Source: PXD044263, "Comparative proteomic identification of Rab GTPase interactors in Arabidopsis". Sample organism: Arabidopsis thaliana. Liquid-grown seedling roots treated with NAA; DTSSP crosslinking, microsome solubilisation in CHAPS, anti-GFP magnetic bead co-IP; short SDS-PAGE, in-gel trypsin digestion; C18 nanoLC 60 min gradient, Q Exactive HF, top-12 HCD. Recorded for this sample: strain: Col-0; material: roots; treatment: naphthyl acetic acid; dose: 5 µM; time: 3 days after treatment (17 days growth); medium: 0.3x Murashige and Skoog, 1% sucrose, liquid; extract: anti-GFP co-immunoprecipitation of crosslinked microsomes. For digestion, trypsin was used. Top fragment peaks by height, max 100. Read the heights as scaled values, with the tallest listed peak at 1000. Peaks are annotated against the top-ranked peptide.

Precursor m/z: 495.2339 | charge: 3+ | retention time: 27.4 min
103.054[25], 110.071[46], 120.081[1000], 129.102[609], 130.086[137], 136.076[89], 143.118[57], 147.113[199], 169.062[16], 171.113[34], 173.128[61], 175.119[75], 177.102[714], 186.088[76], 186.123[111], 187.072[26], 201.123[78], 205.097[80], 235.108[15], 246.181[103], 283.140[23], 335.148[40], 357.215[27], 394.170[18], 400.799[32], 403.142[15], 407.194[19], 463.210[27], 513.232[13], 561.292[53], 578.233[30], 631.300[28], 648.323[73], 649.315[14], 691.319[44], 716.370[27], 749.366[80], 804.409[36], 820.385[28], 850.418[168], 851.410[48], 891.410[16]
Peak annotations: y1 +K = 147.113, y2 +V = 246.181, y5 +GEE = 561.292, y6 +S = 648.323, y7 +T = 749.366, y8 +T = 850.418, b2 +GF = 205.097, y1-H2O = 129.102, y1-NH3 = 130.086, y3-H2O = 357.215, y6-NH3 = 631.300, a2 = 177.102, internal GE-H2O = 169.062, internal GK = 186.123, internal GE = 187.072, imm. F = 120.081
Call: GFEDGKTTSGEEVK
Confidence in the match: high, 99%
Lower-ranked matches: none found
Modified residues: none; Elemental formula: C62H98N16O26; Theoretical neutral mass: 1482.6838 Da; Error: -2.7 ppm; Share of listed intensity explained: 78%; Cleavages seen: 7 of 13